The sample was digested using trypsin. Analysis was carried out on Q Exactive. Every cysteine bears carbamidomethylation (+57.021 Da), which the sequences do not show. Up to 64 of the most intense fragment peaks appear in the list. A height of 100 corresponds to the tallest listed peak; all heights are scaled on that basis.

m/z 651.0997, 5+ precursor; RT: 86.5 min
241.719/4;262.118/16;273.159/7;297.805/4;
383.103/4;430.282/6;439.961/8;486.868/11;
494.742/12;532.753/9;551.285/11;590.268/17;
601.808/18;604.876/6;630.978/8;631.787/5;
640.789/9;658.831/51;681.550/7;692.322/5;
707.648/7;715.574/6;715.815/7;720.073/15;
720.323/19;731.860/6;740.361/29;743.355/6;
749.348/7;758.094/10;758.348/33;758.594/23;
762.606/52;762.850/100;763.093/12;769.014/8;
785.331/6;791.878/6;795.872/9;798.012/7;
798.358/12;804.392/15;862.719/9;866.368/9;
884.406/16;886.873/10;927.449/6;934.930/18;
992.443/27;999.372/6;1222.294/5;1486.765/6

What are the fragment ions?
430.282  y(3) +RVR
273.159  y(4)++ +D
494.742  y(8)++
551.285  y(9)++ +L
601.808  y(10)++ +T
658.831  y(11)++ +N
740.361  y(12)++ +Y
804.392  y(13)++ +Q
884.406  y(14)++ +C
934.930  y(15)++ +T
992.443  y(16)++ +D
707.648  y(17)+++ +H
769.014  y(19)+++ +PS
798.012  y(20)+++ +S
862.719  y(22)+++ +GH
262.118  b(3) +GFG
692.322  b(14)++
886.873  b(17)++ +TCQ
731.860  y(12)-NH3++
795.872  y(13)-NH3++

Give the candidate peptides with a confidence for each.
GFGLGPHGHSPSHDTCQYNTLNAEEDRVR
Confidence: 0.99

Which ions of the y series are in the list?
y3, y4, y8, y9, y10, y11, y12, y13, y14, y15, y16, y17, y19, y20 and y22.

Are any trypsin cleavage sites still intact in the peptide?
1; cleavage was missed after R27.

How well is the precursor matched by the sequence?
By calculation the m/z is 651.0993, which means an error of +0.7 ppm.

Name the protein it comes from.
Uncharacterized protein (ECC02_003325, A0A7J6YAK2, Trypanosoma cruzi), residues 1076 to 1104 (other genes whose proteins hold it: 1).